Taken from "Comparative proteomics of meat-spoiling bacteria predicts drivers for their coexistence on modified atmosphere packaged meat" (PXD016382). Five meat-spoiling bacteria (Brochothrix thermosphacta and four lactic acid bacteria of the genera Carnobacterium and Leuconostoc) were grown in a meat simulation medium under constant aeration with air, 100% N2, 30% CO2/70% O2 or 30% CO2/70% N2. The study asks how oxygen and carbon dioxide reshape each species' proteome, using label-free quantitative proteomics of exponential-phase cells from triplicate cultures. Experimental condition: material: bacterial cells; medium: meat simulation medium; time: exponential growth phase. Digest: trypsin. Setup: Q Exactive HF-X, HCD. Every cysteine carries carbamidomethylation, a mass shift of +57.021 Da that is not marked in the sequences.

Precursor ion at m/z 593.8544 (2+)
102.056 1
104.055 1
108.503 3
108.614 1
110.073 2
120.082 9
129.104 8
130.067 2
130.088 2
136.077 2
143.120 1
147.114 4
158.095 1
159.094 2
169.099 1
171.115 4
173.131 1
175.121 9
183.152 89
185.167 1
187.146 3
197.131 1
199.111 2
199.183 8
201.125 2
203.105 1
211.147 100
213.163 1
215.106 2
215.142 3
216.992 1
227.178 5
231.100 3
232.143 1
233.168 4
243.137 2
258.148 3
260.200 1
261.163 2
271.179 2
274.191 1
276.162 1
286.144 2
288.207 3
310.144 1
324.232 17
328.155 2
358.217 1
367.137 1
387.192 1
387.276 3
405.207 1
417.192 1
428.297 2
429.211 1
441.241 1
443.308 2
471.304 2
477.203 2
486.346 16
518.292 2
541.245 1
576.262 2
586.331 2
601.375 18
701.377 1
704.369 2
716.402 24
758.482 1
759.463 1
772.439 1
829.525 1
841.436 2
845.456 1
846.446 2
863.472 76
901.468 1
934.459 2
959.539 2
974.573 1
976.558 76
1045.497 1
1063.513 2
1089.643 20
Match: PLIFDDVVIR (confidence 99%)
Calculated monoisotopic mass: 1185.6758 Da
Intensity explained: 84%
Residues whose order the peaks leave open: none
Peaks accounted for:
m/z 120.082: imm. F
m/z 158.095: y_1-NH3
m/z 175.121: y_1
m/z 183.152: a_2
m/z 185.167: int(VI-CO)
m/z 199.183: int(LI-CO)
m/z 211.147: b_2
m/z 213.163: int(VI)
m/z 215.106: int(DV)
m/z 227.178: int(LI)
m/z 233.168: int(IF-CO)
m/z 261.163: int(IF)
m/z 271.179: y_2-NH3
m/z 288.207: y_2
m/z 324.232: b_3
m/z 387.276: y_3
m/z 443.308: a_4
m/z 471.304: b_4
m/z 477.203: int(FDDV)
m/z 486.346: y_4
m/z 586.331: b_5
m/z 601.375: y_5
m/z 716.402: y_6
m/z 845.456: y_7-H2O
m/z 846.446: y_7-NH3
m/z 863.472: y_7
m/z 959.539: y_8-NH3
m/z 976.558: y_8
m/z 1089.643: y_9